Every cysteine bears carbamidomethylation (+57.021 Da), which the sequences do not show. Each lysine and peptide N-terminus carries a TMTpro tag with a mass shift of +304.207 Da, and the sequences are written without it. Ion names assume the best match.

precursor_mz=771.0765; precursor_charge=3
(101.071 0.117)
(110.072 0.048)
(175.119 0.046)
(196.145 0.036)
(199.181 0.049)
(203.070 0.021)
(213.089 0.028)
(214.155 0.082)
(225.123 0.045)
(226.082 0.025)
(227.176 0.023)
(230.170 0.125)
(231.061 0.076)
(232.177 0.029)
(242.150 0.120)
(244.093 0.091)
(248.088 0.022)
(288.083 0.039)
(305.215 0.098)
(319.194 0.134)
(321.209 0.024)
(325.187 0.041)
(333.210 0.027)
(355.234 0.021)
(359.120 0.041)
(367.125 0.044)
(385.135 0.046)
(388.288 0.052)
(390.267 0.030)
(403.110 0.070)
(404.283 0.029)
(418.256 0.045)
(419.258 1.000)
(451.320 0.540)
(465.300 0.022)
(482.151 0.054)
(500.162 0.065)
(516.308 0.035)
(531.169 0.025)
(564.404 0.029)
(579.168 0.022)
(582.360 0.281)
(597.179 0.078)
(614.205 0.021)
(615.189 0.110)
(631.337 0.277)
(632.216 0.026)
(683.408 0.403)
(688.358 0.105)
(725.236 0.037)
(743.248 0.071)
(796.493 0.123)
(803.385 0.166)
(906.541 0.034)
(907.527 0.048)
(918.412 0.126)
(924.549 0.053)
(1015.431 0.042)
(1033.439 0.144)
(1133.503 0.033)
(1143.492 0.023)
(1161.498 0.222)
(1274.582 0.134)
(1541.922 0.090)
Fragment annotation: 101.071: immonium Q | 199.181: internal LI-CO | 213.089: internal PD | 214.155: internal QL-CO | 227.176: internal LI | 231.061: internal DD | 242.150: internal QL | 244.093: internal DQ | 288.083: internal DGD | 305.215: intact tag | 355.234: internal QLI | 359.120: internal DDQ | 385.135: internal PDGD | 403.110: internal DGDD | 419.258: b1+ | 451.320: y1+ | 500.162: internal PDGDD | 516.308: b2+ | 582.360: y2+ | 615.189: internal PDGDDD | 631.337: b3+ | 683.408: y3+ | 688.358: b4+ | 796.493: y4+ | 803.385: b5+ | 906.541: y5-H2O+ | 907.527: y5-NH3+ | 918.412: b6+ | 924.549: y5+ | 1015.431: b7-H2O+ | 1033.439: b7+ | 1133.503: a8+ | 1143.492: b8-H2O+ | 1161.498: b8+ | 1274.582: b9+
Proposed peptide: NPDGDDDQLIQITMK (prob. 0.99)
Calculated monoisotopic mass: 2310.2023 Da
Mass error: +2.3 ppm
Share of listed intensity explained: 79%

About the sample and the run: Origin (species): Homo sapiens. Secretome or cell samples prepared by SP3 with trypsin/LysC digestion, TMT or TMTpro labelling, and high-pH reversed-phase fractionation. Nano-LC C18 (50 cm) separation, data-dependent HCD on Q Exactive or Orbitrap Fusion Lumos. Conditions of this sample: strain: HepaRG. Enzyme: trypsin.